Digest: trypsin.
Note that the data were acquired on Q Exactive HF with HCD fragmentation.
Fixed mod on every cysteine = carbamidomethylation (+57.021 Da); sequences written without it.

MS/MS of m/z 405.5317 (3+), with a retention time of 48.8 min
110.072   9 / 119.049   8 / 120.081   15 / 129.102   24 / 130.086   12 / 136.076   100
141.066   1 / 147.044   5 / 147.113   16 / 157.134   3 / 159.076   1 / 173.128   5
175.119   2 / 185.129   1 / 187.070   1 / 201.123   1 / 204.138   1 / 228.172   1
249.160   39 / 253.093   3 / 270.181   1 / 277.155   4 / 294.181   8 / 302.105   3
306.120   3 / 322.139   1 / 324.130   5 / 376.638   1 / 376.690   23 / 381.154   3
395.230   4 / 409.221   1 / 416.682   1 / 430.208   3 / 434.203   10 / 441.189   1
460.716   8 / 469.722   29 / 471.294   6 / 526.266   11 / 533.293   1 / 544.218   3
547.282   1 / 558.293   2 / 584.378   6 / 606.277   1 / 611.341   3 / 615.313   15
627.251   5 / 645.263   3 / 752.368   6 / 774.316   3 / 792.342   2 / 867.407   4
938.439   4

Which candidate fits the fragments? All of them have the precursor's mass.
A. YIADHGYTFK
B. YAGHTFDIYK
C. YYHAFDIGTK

The answer is A. Ion types: b and y; matched: 13 for A, 3 for B and 3 for C.

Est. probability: 99%
Explained peaks: 147.113 (y1), 294.181 (y2), 395.230 (y3), 558.293 (y4), 615.313 (y5), 752.368 (y6), 376.690 (y6^2), 867.407 (y7), 434.203 (y7^2), 938.439 (y8), 469.722 (y8^2), 526.266 (y9^2), 277.155 (b2), 129.102 (y1-18), 130.086 (y1-17), 460.716 (y8-18^2), 249.160 (a2), 157.134 (IA-28 internal), 159.076 (AD-28 internal), 185.129 (IA internal), 187.070 (AD internal), 253.093 (DH internal), 322.139 (GYT internal), 324.130 (ADH internal), 381.154 (ADHG internal), 110.072 (immonium H), 120.081 (immonium F), 136.076 (immonium Y)